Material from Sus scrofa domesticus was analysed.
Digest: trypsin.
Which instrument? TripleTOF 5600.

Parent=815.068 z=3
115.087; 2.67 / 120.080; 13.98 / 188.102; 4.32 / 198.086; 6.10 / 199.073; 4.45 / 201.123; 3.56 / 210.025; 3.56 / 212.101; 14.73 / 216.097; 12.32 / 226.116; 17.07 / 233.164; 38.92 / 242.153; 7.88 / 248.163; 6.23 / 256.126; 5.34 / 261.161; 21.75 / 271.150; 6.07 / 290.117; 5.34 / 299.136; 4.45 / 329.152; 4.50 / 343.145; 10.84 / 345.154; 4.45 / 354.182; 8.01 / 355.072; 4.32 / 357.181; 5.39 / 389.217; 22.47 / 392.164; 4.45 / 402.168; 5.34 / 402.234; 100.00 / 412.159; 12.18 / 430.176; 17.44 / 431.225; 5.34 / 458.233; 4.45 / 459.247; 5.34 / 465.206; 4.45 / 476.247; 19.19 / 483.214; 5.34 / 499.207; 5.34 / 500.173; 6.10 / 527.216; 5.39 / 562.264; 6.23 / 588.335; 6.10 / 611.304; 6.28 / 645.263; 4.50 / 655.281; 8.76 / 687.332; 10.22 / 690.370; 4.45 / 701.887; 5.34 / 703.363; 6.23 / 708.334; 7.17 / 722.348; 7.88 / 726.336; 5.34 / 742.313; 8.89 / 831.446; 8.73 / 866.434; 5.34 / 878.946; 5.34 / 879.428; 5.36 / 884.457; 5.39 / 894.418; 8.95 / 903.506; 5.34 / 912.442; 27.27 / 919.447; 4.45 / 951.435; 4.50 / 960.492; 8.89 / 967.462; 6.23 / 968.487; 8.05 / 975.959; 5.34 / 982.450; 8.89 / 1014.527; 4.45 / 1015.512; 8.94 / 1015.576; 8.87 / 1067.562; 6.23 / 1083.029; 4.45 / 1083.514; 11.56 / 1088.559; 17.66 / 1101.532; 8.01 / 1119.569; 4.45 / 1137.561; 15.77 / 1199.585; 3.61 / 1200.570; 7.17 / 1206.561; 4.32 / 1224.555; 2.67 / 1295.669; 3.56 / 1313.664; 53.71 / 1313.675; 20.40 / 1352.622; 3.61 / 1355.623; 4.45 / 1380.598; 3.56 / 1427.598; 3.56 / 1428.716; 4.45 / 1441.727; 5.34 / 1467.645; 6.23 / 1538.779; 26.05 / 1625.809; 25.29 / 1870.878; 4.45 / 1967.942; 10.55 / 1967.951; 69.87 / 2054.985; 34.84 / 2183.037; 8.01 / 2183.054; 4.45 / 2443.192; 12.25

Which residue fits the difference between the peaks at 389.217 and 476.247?
A residue mass of 87.032, that of serine (S), matches the observed gap of 87.030.

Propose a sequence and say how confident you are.
FLQSPNMSPQPQGAEKDSVPGTK (confidence 99%)

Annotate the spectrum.
imm. F: 120.080
QS-CO internal: 188.102
QS-H2O internal: 198.086
PN internal: 212.101
QS internal: 216.097
a2: 233.164
y5-H2O(2+): 242.153
y2: 248.163
b2: 261.161
SPN internal: 299.136
PNM internal: 343.145
b3: 389.217
y4: 402.234
SPNM internal: 430.176
b4-H2O: 458.233
b4: 476.247
y6: 588.335
y7: 703.363
y8: 831.446
y9: 960.492
y19-NH3(2+): 975.959
y21-H2O(2+): 1083.029
y21-NH3(2+): 1083.514
y11: 1088.559
y12-NH3: 1199.585
y13-H2O: 1295.669
y13: 1313.675
b12: 1355.623
y14: 1441.727
y15: 1538.779
y16: 1625.809
y18: 1870.878
y19: 1967.951
y20: 2054.985
y21: 2183.037
precursor: 2443.192

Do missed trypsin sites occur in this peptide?
1 found, after K16.

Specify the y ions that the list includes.
y2, y4, y6, y7, y8, y9, y11, y13, y14, y15, y16, y18, y19, y20 and y21.